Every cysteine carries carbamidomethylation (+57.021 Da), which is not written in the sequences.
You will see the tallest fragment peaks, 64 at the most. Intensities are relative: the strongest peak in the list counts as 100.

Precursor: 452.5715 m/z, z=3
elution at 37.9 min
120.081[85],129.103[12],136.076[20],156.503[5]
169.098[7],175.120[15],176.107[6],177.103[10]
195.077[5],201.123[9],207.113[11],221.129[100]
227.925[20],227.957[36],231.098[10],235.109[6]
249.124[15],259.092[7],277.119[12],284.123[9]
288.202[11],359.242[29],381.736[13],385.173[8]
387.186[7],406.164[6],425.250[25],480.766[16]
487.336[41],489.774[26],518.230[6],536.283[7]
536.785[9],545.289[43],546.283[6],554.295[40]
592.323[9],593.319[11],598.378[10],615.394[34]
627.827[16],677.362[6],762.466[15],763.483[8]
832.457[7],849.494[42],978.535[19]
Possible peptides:
- TFEESFQKALR | confident
Chemical formula: C61H94N16O19; Mass error: +3.4 ppm; Intensity explained: 73%; Cleavages seen: 10 of 10; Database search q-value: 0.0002; Observed mass: 1354.693 Da; Residues whose order the peaks leave open: none
Annotated peaks:
120.081[85] "imm(F)",129.103[12] "none",136.076[20] "none",156.503[5] "none"
169.098[7] "none",175.120[15] "y1",176.107[6] "none",177.103[10] "none"
195.077[5] "none",201.123[9] "none",207.113[11] "SF-CO internal",221.129[100] "a2"
227.925[20] "none",227.957[36] "none",231.098[10] "EE-CO internal",235.109[6] "SF internal"
249.124[15] "b2",259.092[7] "EE internal",277.119[12] "FE internal",284.123[9] "none"
288.202[11] "y2",359.242[29] "y3",381.736[13] "y6++",385.173[8] "none"
387.186[7] "none",406.164[6] "FEE internal",425.250[25] "y7++",480.766[16] "y8-H2O++"
487.336[41] "y4",489.774[26] "y8++",518.230[6] "none",536.283[7] "none"
536.785[9] "none",545.289[43] "y9-H2O++",546.283[6] "none",554.295[40] "y9++"
592.323[9] "none",593.319[11] "none",598.378[10] "none",615.394[34] "y5"
627.827[16] "y10++",677.362[6] "none",762.466[15] "y6",763.483[8] "none"
832.457[7] "none",849.494[42] "y7",978.535[19] "y8"

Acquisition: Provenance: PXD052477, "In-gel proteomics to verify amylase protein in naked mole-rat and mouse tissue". The study covers Mus musculus and Heterocephalus glaber. Experimental condition: extract: in-gel tryptic digest. Protein cleavage by trypsin. Recorded with HCD fragmentation (instrument: Orbitrap Exploris 480).